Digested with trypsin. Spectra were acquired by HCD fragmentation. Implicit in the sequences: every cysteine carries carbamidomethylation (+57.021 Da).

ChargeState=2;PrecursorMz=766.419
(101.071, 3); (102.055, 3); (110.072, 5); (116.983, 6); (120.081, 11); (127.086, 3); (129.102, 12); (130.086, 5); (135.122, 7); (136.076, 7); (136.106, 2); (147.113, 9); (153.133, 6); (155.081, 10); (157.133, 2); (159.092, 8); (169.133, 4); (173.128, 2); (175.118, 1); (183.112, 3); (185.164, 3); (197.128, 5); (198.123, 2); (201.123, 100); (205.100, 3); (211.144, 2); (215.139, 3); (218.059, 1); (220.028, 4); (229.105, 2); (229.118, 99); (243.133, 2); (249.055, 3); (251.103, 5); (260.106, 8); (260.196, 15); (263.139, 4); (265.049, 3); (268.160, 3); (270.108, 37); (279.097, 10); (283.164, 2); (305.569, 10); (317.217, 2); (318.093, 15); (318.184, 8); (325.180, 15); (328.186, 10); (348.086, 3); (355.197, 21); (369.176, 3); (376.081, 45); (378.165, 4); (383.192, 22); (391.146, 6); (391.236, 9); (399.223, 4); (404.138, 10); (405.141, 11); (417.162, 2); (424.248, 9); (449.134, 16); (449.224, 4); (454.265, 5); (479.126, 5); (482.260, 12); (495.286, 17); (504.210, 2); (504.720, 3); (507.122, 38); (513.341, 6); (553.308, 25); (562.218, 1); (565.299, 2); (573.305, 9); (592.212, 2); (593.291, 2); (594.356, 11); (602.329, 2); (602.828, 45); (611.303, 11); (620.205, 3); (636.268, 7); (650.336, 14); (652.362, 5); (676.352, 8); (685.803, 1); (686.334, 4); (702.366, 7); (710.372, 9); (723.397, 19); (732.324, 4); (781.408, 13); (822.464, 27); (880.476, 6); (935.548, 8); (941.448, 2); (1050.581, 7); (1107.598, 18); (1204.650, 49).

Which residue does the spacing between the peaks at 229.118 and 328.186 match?
Taking the difference yields 99.068, in agreement with valine (V), residue mass 99.068.

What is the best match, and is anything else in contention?
DIVPGDIVEVAVGDK[Label:13C(6)] (99%)

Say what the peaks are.
201.123 is a2; 229.118 is b2; 1204.650 is y12; 602.828 is y12^2; 270.108 is int(PGD); 822.464 is y8; 383.192 is int(PGDI); 723.397 is y7; 1107.598 is y11; 495.286 is y5; 325.180 is y3; 482.260 is b5; 594.356 is y6; 611.303 is int(PGDIVE); 328.186 is b3; 155.081 is int(PG); 710.372 is b7; 424.248 is y4; 935.548 is y9; 135.122 is y1-H2O; 1050.581 is y10; 153.133 is y1; 454.265 is a5; 652.362 is y13^2; 197.128 is int(VP); 399.223 is int(VEVA); 169.133 is int(VP-CO); 127.086 is int(PG-CO); 268.160 is y2; 369.176 is int(VPGD); 102.055 is imm(E); 136.106 is y1-NH3

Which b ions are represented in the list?
b2, b3, b5 and b7.

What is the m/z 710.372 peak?
Identity of m/z 710.372: b7 - the first 7 residues (DIVPGDI), charge 1+.

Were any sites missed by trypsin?
No, none.